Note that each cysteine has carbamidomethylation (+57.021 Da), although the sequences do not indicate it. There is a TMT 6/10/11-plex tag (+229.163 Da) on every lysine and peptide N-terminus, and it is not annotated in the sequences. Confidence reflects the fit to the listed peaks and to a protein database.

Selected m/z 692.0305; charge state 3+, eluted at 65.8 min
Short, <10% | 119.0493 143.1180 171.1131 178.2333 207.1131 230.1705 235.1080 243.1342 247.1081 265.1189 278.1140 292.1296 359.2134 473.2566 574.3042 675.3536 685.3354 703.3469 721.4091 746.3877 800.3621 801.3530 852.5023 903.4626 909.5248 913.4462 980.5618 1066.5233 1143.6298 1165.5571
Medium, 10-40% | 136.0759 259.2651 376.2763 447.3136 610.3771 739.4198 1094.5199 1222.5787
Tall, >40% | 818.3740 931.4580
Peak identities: 376.2763 y1 +K, 447.3136 y2 +A, 610.3771 y3 +Y, 739.4198 y4 +E, 852.5023 y5 +I, 909.5248 y6 +G, 980.5618 y7 +A, 1143.6298 y8 +Y, 359.2134 b1 +E, 473.2566 b2 +N, 574.3042 b3 +T, 703.3469 b4 +E, 818.3740 b5 +D, 931.4580 b6 +I, 1094.5199 b7 +Y, 1165.5571 b8 +A, 1222.5787 b9 +G, 721.4091 y4-H2O, 685.3354 b4-H2O, 800.3621 b5-H2O, 801.3530 b5-NH3, 913.4462 b6-H2O, 675.3536 a4, 903.4626 a6, 1066.5233 a7, 143.1180 internal GI-CO, 171.1131 internal GI, 207.1131 internal YA-CO, 235.1080 internal YA, 243.1342 internal IE, 292.1296 internal YAG, 136.0759 imm Y, 230.1705 tag ion
Possible identities:
#1 ENTEDIYAGIEYAK | 0.99
Modified residues: only the fixed ones
Bonds covered: 13 of 13
Measured neutral mass: 2073.070 Da

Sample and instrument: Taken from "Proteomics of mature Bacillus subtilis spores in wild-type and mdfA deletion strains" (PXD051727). The sample is from Bacillus subtilis PY79. Sample details: strain: PY79; material: mature spores; extract: high pH reversed-phase peptide fraction; fraction: 2. The proteins underwent trypsin digestion. Measured on Orbitrap Fusion.